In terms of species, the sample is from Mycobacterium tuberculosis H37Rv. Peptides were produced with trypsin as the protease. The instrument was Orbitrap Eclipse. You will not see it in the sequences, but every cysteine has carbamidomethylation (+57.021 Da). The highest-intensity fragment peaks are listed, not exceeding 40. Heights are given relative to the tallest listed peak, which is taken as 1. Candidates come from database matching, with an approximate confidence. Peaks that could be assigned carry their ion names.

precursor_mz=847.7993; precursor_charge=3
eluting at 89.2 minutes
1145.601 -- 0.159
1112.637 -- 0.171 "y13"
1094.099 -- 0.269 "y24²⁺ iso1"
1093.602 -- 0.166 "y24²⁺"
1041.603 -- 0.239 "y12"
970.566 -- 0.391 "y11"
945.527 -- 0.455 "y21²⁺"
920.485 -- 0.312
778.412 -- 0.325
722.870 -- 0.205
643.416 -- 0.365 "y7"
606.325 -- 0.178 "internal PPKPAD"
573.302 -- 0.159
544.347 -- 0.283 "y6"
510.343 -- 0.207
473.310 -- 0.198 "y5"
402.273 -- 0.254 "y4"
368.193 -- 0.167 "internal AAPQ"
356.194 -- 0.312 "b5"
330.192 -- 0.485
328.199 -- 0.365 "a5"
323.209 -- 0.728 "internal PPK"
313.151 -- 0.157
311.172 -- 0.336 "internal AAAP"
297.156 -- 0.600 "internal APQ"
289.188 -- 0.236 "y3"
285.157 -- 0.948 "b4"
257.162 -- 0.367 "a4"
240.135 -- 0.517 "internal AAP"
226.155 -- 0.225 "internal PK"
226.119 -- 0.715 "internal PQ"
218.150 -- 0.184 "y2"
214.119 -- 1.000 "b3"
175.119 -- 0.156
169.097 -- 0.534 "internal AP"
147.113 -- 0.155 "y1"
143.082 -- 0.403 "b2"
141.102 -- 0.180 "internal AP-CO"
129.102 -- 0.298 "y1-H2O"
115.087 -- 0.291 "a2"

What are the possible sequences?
{"AAAAAPQAPPKPADTAAAGNGVVAALAAK": 0.99}

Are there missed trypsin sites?
Missed cleavages: none.

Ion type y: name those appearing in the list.
y1, y2, y3, y4, y5, y6, y7, y11, y12, y13, y21 and y24.

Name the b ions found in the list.
b2, b3, b4 and b5.